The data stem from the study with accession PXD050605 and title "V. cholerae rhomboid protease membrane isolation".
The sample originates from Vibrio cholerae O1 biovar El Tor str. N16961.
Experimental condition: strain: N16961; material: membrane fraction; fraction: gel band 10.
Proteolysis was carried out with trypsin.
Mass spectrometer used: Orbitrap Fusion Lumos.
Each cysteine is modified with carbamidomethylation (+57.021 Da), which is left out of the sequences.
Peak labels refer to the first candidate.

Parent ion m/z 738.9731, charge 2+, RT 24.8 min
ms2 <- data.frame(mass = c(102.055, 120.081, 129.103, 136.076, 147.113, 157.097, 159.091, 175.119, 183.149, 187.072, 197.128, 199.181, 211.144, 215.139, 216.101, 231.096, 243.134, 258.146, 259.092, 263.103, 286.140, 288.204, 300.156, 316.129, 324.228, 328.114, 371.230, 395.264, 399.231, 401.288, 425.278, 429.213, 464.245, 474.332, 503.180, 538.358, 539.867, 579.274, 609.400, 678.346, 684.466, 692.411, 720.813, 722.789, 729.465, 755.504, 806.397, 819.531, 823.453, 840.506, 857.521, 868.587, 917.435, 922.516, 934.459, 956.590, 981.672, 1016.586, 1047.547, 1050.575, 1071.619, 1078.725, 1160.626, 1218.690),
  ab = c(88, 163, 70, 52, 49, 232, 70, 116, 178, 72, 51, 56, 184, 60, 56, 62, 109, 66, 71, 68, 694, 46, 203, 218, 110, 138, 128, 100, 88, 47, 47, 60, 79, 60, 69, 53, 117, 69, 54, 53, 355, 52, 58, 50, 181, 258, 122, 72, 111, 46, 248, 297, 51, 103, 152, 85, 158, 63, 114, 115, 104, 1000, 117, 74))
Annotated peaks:
* 102.055 = imm E
* 129.103 = a2
* 147.113 = y1
* 157.097 = b2
* 183.149 = int. LP-CO
* 187.072 = int. GE
* 197.128 = int. IT-H2O
* 211.144 = int. LP
* 215.139 = int. IT
* 243.134 = int. EL
* 258.146 = a3
* 286.140 = b3
* 300.156 = int. GEL
* 324.228 = int. LPL
* 395.264 = int. PLLA
* 425.278 = int. PITL
* 474.332 = y4
* 538.358 = int. PITLL
* 539.867 = y10++
* 684.466 = y6
* 755.504 = y7
* 868.587 = y8
* 981.672 = y9
* 1078.725 = y10
Interpretation: VGELPLLAPITLLK
Confidence: firm
PTMs: none | Elemental formula: C71H125N15O18 | Mass error: -0.7 ppm | Share of listed intensity explained: 56% | Backbone bonds with an ion: 9 of 13 | Protein: DUF1722 domain-containing protein (VC_A0055, Q9KNB0) | Location: 279-292 | Protein's organism: Vibrio cholerae | Neutral mass: 1475.932 Da | Order not shown by the fragments: V1-G2, P9-I10, T11-L13
Probable second peptide in the scan: WELLQQVDTSTR (2+), giving y1 175.119, b2 316.129, b3 429.213, y4 464.245, y5 579.274, y6 678.346, y7 806.397, y8 934.459, y9 1047.547, y10 1160.626